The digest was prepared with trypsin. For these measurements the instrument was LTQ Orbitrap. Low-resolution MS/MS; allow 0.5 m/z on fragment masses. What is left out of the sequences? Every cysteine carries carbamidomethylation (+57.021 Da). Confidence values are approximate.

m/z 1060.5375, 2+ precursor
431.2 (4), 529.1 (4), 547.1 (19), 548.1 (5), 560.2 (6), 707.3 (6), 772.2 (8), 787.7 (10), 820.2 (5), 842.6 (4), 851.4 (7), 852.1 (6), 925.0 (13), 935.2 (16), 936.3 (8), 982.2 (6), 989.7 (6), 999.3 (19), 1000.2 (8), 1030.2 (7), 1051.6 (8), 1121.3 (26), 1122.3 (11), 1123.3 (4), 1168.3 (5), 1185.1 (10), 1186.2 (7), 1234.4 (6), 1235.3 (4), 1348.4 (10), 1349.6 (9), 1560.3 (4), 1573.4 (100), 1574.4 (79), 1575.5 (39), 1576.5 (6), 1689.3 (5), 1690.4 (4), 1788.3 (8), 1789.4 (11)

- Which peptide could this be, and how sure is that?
  AAEFQPGANISVDLFEVGQK 0.99

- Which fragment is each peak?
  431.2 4 y4
529.1 4 b5-H2O
547.1 19 b5
548.1 5 b5 isotope
560.2 6 y5
707.3 6 y6
772.2 8 b8
787.7 10 y15^2+
820.2 5 y7
842.6 4 n/a
851.4 7 y16^2+
852.1 6 n/a
925.0 13 y17^2+
935.2 16 y8
936.3 8 y8 isotope
982.2 6 b10-NH3
989.7 6 n/a
999.3 19 b10
1000.2 8 b10 isotope
1030.2 7 n/a
1051.6 8 n/a
1121.3 26 y10
1122.3 11 y10 isotope
1123.3 4 n/a
1168.3 5 b12-NH3
1185.1 10 b12
1186.2 7 b12 isotope
1234.4 6 y11
1235.3 4 y11 isotope
1348.4 10 y12
1349.6 9 y12 isotope
1560.3 4 b15
1573.4 100 y15
1574.4 79 y15 isotope
1575.5 39 n/a
1576.5 6 n/a
1689.3 5 b16
1690.4 4 b16 isotope
1788.3 8 n/a
1789.4 11 n/a

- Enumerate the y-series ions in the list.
  y4, y5, y6, y7, y8, y10, y11, y12, y15, y16 and y17.